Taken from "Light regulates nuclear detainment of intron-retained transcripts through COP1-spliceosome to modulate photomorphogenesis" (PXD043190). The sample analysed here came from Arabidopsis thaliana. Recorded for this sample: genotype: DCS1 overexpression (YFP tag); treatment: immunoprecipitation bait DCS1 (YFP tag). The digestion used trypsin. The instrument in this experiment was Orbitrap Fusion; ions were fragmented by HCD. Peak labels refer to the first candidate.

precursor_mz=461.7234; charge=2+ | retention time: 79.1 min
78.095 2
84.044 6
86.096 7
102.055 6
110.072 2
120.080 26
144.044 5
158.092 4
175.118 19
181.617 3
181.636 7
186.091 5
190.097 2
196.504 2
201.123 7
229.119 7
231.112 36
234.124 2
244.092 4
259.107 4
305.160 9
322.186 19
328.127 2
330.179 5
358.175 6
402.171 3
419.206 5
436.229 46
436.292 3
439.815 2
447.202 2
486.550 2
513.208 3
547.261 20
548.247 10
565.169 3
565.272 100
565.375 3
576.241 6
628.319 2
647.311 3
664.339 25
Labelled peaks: 175.12: y1; 322.19: y2; 436.23: y3; 565.27: y4; 664.34: y5; 259.11: b2; 358.18: b3; 158.09: y1-NH3; 305.16: y2-NH3; 419.21: y3-NH3; 547.26: y4-H2O; 548.25: y4-NH3; 647.31: y5-NH3; 84.04: a1; 231.11: a2; 330.18: a3; 201.12: VE-CO internal; 229.12: VE internal; 244.09: EN internal; 102.06: immonium E; 120.08: immonium F
Suggested sequence: [-17.0265]-QFVENFR
Assignment confidence: 0.99
Error: -2.4 ppm
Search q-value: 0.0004
Order not shown by the fragments: Q1-F2